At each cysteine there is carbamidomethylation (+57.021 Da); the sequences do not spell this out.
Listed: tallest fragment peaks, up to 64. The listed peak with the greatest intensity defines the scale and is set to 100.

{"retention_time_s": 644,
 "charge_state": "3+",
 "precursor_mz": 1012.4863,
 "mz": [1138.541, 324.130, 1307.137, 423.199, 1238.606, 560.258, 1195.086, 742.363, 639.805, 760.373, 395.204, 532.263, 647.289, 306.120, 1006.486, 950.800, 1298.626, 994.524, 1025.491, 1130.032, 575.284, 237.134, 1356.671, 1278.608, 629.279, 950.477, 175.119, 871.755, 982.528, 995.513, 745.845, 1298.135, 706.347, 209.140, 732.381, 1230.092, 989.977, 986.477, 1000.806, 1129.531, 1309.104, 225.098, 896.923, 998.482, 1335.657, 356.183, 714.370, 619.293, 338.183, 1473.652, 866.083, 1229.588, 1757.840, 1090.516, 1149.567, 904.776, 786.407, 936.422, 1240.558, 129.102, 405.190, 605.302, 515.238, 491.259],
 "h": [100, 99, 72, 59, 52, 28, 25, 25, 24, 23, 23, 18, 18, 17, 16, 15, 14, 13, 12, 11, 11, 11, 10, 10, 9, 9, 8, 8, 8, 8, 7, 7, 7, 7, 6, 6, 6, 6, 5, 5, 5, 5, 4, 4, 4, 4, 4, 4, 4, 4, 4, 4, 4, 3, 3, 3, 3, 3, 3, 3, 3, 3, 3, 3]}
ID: GEHVHSLPEASVSSKPDEGRTEQSSQTR - 99%
PTMs: none | Precursor mass error: +1.0 ppm | Cleavages seen: 15 of 27 | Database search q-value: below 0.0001 | Taxon: Homo sapiens
Peaks accounted for: y1 175.119 | internal HV-28 209.140 | internal HS 225.098 | internal HV 237.134 | b3-18 306.120 | b3 324.130 | internal HSL 338.183 | a4 395.204 | b4-18 405.190 | b4 423.199 | y4 491.259 | a5 532.263 | b5 560.258 | y10^2+ 575.284 | a6 619.293 | b6-18 629.279 | y11^2+ 639.805 | b6 647.289 | y6 706.347 | a7 732.381 | b7-18 742.363 | y13^2+ 745.845 | b7 760.373 | y16^2+ 896.923 | y25^3+ 904.776 | b9 986.477 | y18^2+ 989.977 | prec-18^3+ 1006.486 | y19^2+ 1025.491 | y21-18^2+ 1129.531 | y21-17^2+ 1130.032 | y21^2+ 1138.541 | y10 1149.567 | y22^2+ 1195.086 | b23^2+ 1229.588 | y23-17^2+ 1230.092 | y23^2+ 1238.606 | y11 1278.608 | y24-18^2+ 1298.135 | y24-17^2+ 1298.626 | y24^2+ 1307.137 | y25^2+ 1356.671 | y13-17 1473.652 | b17 1757.840

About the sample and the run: The sample under study is from Homo sapiens. Experimental condition: strain: Panc-1; material: pancreatic ductal adenocarcinoma cells; treatment: pull-down with bait Flag-PAI-1; extract: anti-Flag immunoprecipitate. The protein sample was treated with trypsin for digestion. Recorded with HCD fragmentation (instrument: Q Exactive Plus).